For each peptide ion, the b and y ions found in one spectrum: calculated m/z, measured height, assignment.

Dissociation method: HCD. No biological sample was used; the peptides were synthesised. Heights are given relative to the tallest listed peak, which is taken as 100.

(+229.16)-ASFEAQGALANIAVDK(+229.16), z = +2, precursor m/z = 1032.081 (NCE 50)
(301.207 90%) (b1); (376.276 52%) (y1)
(388.239 100%) (b2); (491.303 10%) (y2)
(535.308 38%) (b3); (590.371 4%) (y3)
(661.408 4%) (y4); (664.350 75%) (b4)
(735.387 21%) (b5); (863.446 14%) (b6)
(920.468 15%) (b7); (991.505 8%) (b8)
(1104.589 2%) (b9)

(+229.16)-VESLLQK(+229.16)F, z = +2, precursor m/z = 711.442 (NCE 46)
(329.239 42%) (b1); (458.281 61%) (b2)
(523.344 29%) (y2); (545.313 100%) (b3)
(628.903 1%) (b7^2+); (651.403 22%) (y3)
(658.397 76%) (b4); (764.487 17%) (y4)
(771.481 38%) (b5); (877.571 4%) (y5)
(899.540 18%) (b6); (964.603 7%) (y6)
(1093.646 8%) (y7)

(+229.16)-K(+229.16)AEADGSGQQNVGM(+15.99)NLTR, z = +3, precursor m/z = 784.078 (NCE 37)
(175.119 16%) (y1); (276.167 6%) (y2)
(294.218 5%) (b1^2+); (329.736 4%) (b2^2+)
(389.251 4%) (y3); (394.258 27%) (b3^2+)
(429.776 8%) (b4^2+); (487.290 100%) (b5^2+)
(503.294 9%) (y4); (515.800 14%) (b6^2+)
(559.316 20%) (b7^2+); (587.428 6%) (b1)
(587.827 20%) (b8^2+); (650.329 2%) (y5)
(651.856 41%) (b9^2+); (658.465 3%) (b2)
(707.350 19%) (y6); (715.886 38%) (b10^2+)
(772.907 37%) (b11^2+); (787.508 6%) (b3)
(806.419 5%) (y7); (822.441 13%) (b12^2+)
(850.952 6%) (b13^2+); (858.545 4%) (b4)
(920.462 8%) (y8); (924.470 1%) (b14^2+)
(973.572 14%) (b5); (1030.593 5%) (b6)
(1048.520 7%) (y9); (1088.557 2%) (b17^2+)
(1117.625 6%) (b7); (1174.647 7%) (b8)
(1176.579 1%) (y10); (1233.600 1%) (y11)
(1302.705 8%) (b9); (1377.654 3%) (y13)
(1430.764 2%) (b10); (1544.807 1%) (b11)

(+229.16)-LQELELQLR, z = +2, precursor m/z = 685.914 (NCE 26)
(175.119 58%) (y1); (288.203 8%) (y2)
(343.254 62%) (b1); (471.313 20%) (b2)
(529.346 74%) (y4); (600.355 44%) (b3)
(658.388 11%) (y5); (713.440 18%) (b4)
(771.472 41%) (y6); (842.482 100%) (b5)
(900.515 18%) (y7); (955.566 26%) (b6)
(1028.573 68%) (y8); (1083.625 42%) (b7)
(1196.709 37%) (b8)

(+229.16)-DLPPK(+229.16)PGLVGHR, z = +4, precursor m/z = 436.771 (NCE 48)
(175.119 21%) (y1); (234.638 1%) (y4^2+)
(312.178 3%) (y2); (345.197 100%) (b1)
(369.199 15%) (y3); (458.281 67%) (b2)
(468.268 9%) (y4); (505.326 11%) (b5^2+)
(555.334 4%) (b3); (581.352 3%) (y5)
(582.363 3%) (b7^2+); (638.373 10%) (y6)
(735.426 10%) (y7)

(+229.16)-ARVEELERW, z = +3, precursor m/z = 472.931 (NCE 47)
(205.097 16%) (y1); (229.158 48%) (b2^2+)
(278.692 3%) (b3^2+); (301.207 61%) (b1)
(343.213 54%) (b4^2+); (361.198 33%) (y2)
(407.735 100%) (b5^2+); (457.308 7%) (b2)
(464.277 16%) (b6^2+); (490.241 20%) (y3)
(528.798 16%) (b7^2+); (556.377 2%) (b3)
(603.325 25%) (y4); (732.367 15%) (y5)
(814.462 13%) (b5); (861.410 11%) (y6)
(960.479 7%) (y7)

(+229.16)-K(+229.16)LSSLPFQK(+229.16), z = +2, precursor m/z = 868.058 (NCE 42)
(376.276 53%) (y1); (437.792 16%) (b4^2+)
(494.334 12%) (b5^2+); (504.334 30%) (y2)
(587.428 74%) (b1); (651.403 9%) (y3)
(700.512 25%) (b2); (748.456 100%) (y4)
(787.544 26%) (b3); (861.540 10%) (y5)
(874.576 53%) (b4); (948.572 6%) (y6)
(987.660 32%) (b5); (1035.604 10%) (y7)
(1148.688 9%) (y8); (1231.781 5%) (b7)
(1359.840 4%) (b8)

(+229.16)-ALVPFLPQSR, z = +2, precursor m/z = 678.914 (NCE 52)
(175.119 19%) (y1); (262.151 7%) (y2)
(301.207 100%) (b1); (390.210 2%) (y3)
(414.291 72%) (b2); (487.262 16%) (y4)
(513.360 49%) (b3); (600.346 3%) (y5)
(610.413 2%) (b4); (747.415 1%) (y6)
(757.481 3%) (b5); (844.468 5%) (y7)

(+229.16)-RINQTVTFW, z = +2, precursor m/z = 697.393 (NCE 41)
(205.097 64%) (y1); (352.166 26%) (y2)
(371.232 32%) (b4^2+); (386.271 25%) (b1)
(421.756 100%) (b5^2+); (471.290 41%) (b6^2+)
(499.355 4%) (b2); (521.814 18%) (b7^2+)
(595.348 3%) (b8^2+); (613.398 25%) (b3)
(741.457 21%) (b4); (842.505 48%) (b5)
(941.573 17%) (b6); (1042.621 14%) (b7)
(1189.689 3%) (b8)